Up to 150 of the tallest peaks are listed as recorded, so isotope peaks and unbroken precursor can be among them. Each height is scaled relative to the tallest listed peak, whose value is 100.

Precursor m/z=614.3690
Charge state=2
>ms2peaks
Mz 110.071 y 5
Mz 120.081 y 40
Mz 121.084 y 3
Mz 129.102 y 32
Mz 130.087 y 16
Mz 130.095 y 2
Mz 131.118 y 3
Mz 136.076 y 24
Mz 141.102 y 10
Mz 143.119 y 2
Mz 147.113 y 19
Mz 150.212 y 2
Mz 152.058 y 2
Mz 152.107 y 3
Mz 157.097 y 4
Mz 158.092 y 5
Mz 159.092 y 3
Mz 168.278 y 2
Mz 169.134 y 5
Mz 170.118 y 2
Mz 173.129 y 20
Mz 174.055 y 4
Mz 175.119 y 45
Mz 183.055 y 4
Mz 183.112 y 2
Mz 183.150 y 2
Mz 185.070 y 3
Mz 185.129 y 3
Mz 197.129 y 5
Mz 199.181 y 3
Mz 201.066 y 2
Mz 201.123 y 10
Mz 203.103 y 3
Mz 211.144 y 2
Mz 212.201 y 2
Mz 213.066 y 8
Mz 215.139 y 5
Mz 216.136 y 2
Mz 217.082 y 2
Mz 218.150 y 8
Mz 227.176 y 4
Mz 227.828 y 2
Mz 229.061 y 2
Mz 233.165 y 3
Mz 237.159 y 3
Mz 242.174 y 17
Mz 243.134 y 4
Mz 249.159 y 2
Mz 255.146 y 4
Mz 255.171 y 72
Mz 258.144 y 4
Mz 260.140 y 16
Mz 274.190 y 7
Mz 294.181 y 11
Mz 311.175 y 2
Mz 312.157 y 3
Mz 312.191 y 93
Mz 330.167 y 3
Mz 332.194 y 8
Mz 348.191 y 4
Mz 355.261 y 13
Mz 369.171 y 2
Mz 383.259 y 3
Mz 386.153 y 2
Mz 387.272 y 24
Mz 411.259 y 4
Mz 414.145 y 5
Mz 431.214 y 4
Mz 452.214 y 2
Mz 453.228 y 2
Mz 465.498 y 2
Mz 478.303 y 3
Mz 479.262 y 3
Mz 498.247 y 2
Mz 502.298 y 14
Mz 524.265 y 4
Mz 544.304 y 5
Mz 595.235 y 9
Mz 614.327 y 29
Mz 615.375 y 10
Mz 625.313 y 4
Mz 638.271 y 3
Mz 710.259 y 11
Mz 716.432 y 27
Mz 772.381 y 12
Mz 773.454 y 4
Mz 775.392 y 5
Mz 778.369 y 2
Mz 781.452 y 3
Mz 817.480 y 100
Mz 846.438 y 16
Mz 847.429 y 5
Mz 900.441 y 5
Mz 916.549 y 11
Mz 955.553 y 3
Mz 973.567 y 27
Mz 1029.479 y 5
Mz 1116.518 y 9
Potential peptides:
#1 (fo)-ILGVTTLDIVR (80%)
#2 none of these (20%)
Measured neutral mass: 1226.723 Da
Fragment annotation: 129.102 int(GV-CO), 157.097 int(GV), 158.092 y1-NH3, 173.129 int(VT-CO), 175.119 y1, 183.112 int(VT-H2O), 197.129 int(TL-H2O), 201.123 int(VT), 203.103 int(TT), 215.139 int(TL), 227.176 a2, 237.159 b2-H2O, 255.171 b2, 258.144 int(GVT), 274.190 y2, 294.181 b3-H2O, 312.157 int(TLD-H2O), 312.191 b3, 330.167 int(TLD), 387.272 y3, 411.259 b4, 431.214 int(TTLD), 502.298 y4, 716.432 y6, 817.480 y7, 916.549 y8, 955.553 y9-H2O, 973.567 y9

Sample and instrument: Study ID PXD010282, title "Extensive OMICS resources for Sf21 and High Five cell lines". The study's record names Spodoptera frugiperda and Trichoplusia ni. Experimental condition: strain: Sf21; material: cells; extract: tryptic peptides, high pH reversed-phase prefractionated; method: MaxQuant Andromeda peak list, HCD FTMS. enzyme=trypsin. Peaks come from MaxQuant's processed lists, in which most multiply charged fragments are given as 1+.